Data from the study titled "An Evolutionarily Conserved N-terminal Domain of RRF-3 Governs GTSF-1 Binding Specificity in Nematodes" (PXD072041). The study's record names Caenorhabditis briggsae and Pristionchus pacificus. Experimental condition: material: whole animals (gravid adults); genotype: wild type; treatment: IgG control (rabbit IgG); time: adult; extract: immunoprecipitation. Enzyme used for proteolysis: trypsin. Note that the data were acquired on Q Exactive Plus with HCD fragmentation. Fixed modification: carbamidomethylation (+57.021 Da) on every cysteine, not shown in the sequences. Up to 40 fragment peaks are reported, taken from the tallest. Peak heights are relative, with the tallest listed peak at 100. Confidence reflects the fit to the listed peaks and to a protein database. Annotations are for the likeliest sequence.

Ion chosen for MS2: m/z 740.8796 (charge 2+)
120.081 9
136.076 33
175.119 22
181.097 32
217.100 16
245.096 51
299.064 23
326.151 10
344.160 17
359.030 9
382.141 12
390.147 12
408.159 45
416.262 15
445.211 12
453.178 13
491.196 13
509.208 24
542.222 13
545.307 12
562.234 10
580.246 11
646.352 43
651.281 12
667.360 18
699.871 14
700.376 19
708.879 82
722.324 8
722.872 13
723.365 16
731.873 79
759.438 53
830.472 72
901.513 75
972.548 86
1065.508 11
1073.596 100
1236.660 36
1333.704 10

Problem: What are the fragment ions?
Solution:
| m/z | ion |
|---|---|
| 136.076 | imm. Y |
| 175.119 | y1 |
| 181.097 | b2-CH4SO |
| 217.100 | a2 |
| 245.096 | b2 |
| 344.160 | b3-CH4SO |
| 390.147 | b3-H2O |
| 408.159 | b3 |
| 416.262 | y3 |
| 445.211 | b4-CH4SO |
| 491.196 | b4-H2O |
| 509.208 | b4 |
| 545.307 | y4 |
| 562.234 | b5-H2O |
| 580.246 | b5 |
| 646.352 | y5 |
| 651.281 | b6 |
| 667.360 | y12^2 |
| 708.879 | precursor-CH4SO^2 |
| 722.324 | b7 |
| 731.873 | precursor-H2O^2 |
| 759.438 | y6 |
| 830.472 | y7 |
| 901.513 | y8 |
| 972.548 | y9 |
| 1073.596 | y10 |
| 1236.660 | y11 |
| 1333.704 | y12 |

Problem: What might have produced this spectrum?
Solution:
1. M[+15.9949]PYTAAALTEIQR, high

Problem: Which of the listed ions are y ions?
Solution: y1, y3, y4, y5, y6, y7, y8, y9, y10, y11 and y12.

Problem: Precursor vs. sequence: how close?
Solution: Theoretical m/z = 740.8769, thus error = +3.7 ppm.